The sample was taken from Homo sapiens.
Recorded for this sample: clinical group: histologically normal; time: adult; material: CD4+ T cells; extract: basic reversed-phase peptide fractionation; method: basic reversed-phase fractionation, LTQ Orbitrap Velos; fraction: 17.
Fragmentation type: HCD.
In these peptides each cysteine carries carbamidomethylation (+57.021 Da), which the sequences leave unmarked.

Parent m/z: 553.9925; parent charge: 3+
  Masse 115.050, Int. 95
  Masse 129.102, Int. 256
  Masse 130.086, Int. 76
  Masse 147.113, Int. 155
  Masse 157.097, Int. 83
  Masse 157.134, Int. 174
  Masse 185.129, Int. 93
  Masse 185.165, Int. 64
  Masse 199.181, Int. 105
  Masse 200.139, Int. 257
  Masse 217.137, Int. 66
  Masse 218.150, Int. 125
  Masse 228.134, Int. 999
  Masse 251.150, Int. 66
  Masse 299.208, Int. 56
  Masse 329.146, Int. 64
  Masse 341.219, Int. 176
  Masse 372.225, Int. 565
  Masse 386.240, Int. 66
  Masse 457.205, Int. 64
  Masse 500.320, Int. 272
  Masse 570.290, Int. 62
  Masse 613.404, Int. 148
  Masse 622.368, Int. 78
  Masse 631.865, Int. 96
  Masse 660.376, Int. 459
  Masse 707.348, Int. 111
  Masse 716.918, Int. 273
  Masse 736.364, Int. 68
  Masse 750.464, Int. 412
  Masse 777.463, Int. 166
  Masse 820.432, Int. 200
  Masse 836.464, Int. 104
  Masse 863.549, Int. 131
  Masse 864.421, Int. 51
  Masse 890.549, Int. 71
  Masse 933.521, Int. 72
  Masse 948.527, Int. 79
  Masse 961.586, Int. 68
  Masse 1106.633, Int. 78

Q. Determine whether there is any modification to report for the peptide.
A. Yes. The peptide carries the following: carbamylation on the N-terminus.

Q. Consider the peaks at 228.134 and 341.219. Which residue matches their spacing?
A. A difference of 113.085 is observed; it matches leucine or isoleucine (L/I), residue mass 113.084.

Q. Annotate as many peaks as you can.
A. {"147.113": "y1", "218.150": "y2", "372.225": "y4", "500.320": "y5", "613.404": "y6", "750.464": "y7", "863.549": "y8", "1106.633": "y10", "631.865": "y12²⁺", "660.376": "y13²⁺", "716.918": "y14²⁺", "115.050": "b1", "228.134": "b2", "341.219": "b3", "129.102": "y1-H2O", "130.086": "y1-NH3", "200.139": "a2", "157.097": "int. GV", "251.150": "int. IH", "329.146": "int. GGVD"}

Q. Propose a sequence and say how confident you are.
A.
  (carb)-AILGGVDQIHIKPGAK (0.99)

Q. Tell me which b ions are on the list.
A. b1, b2 and b3.

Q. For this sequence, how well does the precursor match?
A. m/z calculated: 553.9895. Resulting error: +5.3 ppm.